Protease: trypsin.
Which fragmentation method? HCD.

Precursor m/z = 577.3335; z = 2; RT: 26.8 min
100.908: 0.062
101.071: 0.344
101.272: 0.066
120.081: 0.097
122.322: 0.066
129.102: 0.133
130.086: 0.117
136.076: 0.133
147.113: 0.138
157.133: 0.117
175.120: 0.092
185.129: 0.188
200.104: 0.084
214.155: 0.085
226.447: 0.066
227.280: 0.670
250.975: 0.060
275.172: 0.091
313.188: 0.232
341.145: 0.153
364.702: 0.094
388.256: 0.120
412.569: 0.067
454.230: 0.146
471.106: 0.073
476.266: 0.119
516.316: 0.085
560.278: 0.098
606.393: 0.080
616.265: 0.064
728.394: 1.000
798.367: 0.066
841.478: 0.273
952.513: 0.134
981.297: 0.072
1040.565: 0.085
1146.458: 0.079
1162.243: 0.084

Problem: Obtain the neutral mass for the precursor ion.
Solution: With 1.00728 as the proton mass, (m/z − 1.00728) × 2 = 1152.652 Da.

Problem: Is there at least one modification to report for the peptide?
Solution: None to report.

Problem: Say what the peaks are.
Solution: Imm-Q (101.07) | y1-18 (129.10) | y1-17 (130.09) | y1 (147.11) | a2 (157.13) | b2 (185.13) | internal AQ (200.10) | y3 (275.17) | b3 (313.19) | internal PDQ (341.15) | y7^2 (364.70) | y4 (388.26) | internal QLPD (454.23) | y9-18^2 (476.27) | y5 (516.32) | y7 (728.39) | y8 (841.48) | y9-17 (952.51)

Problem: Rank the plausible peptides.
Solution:
1. IAQLPDQIGAK: 0.99